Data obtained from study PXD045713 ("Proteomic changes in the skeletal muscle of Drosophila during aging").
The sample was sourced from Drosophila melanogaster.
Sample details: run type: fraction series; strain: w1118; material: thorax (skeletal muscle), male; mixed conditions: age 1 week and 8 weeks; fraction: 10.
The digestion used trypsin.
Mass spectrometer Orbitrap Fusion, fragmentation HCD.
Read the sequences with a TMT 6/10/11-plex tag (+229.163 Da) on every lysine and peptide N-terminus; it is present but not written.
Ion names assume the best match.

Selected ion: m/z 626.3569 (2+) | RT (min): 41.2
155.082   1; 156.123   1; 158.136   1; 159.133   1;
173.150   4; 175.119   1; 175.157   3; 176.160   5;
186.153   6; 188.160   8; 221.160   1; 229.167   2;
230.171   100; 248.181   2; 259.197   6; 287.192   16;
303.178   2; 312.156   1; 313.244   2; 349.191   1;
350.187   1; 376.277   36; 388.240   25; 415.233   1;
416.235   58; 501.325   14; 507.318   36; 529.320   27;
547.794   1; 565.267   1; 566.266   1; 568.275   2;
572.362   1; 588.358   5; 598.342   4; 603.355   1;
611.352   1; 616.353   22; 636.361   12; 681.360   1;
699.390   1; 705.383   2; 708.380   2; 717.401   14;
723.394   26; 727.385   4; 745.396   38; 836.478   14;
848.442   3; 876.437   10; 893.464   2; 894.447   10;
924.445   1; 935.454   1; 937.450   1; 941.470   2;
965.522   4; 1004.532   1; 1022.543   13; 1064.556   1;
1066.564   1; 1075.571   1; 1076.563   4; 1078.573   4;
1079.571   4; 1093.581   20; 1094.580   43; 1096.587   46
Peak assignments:
* 230.171 = intact tag
* 259.197 = a1
* 287.192 = b1
* 376.277 = y1
* 388.240 = a2
* 416.235 = b2
* 501.325 = a3
* 507.318 = y2
* 529.320 = b3
* 588.358 = a4
* 598.342 = b4-H2O
* 616.353 = b4
* 636.361 = y3
* 705.383 = y4-H2O
* 717.401 = a5
* 723.394 = y4
* 727.385 = b5-H2O
* 745.396 = b5
* 836.478 = y5
* 848.442 = a6
* 876.437 = b6
* 965.522 = y6
Proposed peptide: GELSEMK (99%)
Modifications: only the fixed ones
Elemental formula: C48[13C]8H96N10[15N]2O17S
Theoretical neutral mass: 1250.6946 Da
From protein: Muscle-specific protein 300 kDa (Msp300, M9MRD1)
Location: 6351-6357
Measured neutral mass: 1250.699 Da